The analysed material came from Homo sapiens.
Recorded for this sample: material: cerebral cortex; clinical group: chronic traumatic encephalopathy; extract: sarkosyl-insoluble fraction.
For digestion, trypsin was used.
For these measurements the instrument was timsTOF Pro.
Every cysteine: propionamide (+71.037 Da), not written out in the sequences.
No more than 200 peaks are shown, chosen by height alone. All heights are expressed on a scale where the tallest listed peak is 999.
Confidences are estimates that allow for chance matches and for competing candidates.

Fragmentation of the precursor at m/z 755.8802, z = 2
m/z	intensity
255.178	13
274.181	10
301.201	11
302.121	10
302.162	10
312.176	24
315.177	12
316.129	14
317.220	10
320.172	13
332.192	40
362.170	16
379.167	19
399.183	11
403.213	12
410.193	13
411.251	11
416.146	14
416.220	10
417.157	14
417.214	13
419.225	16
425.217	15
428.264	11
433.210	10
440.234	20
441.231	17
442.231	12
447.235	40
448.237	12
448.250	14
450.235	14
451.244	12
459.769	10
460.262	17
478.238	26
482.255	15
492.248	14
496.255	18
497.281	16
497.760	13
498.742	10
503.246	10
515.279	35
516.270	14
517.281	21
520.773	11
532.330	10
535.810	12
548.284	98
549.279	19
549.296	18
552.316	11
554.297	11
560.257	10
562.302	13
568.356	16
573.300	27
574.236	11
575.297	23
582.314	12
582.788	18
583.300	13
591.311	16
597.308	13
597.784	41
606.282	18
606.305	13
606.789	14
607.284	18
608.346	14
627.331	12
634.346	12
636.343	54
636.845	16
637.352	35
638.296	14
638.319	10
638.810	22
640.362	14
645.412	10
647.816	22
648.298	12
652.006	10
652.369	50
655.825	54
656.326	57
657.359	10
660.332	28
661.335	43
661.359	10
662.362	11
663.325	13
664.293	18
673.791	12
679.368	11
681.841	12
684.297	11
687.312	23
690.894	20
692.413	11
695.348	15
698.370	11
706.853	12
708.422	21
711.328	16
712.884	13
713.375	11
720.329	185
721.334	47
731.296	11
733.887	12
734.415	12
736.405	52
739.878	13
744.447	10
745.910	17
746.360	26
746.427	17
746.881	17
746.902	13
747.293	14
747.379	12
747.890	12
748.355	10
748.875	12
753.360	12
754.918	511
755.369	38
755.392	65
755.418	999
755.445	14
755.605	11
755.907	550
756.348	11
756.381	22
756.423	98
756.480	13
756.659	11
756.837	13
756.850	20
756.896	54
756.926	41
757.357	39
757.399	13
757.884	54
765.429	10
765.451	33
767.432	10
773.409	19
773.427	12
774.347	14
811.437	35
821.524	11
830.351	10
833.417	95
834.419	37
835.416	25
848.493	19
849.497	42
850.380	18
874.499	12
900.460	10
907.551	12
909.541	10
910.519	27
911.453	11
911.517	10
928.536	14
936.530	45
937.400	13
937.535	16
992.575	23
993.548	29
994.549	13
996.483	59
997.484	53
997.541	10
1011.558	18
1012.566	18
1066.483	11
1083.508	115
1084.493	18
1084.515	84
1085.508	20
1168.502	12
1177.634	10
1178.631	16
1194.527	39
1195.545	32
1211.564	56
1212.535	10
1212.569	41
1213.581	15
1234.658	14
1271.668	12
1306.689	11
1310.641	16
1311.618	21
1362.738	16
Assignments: y3 at 447.235, y4 at 548.284, y6 at 720.329, y7 at 833.417, y7++ at 417.214, y8 at 996.483, y8++ at 498.742, y9 at 1083.508, y10 at 1211.564, y10++ at 606.282, y11 at 1310.641, y11++ at 655.825, b5 at 515.279, y9-NH3 at 1066.483, y10-NH3 at 1194.527, y10-NH3++ at 597.784, b5-H2O at 497.281, b6-H2O at 660.332, b7-H2O at 773.409, prec-H2O++ at 746.881, internal QSYL at 492.248, y3 isotope at 448.237, y10++ isotope at 606.789, y11++ isotope at 656.326, y6 isotope at 721.334, prec-H2O++ isotope at 747.379, y7 isotope at 834.419, y7 2nd isotope at 835.416, y8 isotope at 997.484, y9 isotope at 1084.515, y10 isotope at 1212.569, y10 2nd isotope at 1213.581
Proposed peptide: TVVQSYLGDTHYK
ID confidence: high
Lower-ranked matches: none found
Calculated mass: 1509.7464 Da; Error: -0.3 ppm; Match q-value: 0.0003; From protein: Plasma membrane calcium-transporting ATPase 3 (ATP2B3, Q16720); Neutral mass: 1509.746 Da; Peptide ends: one end was not made by the enzyme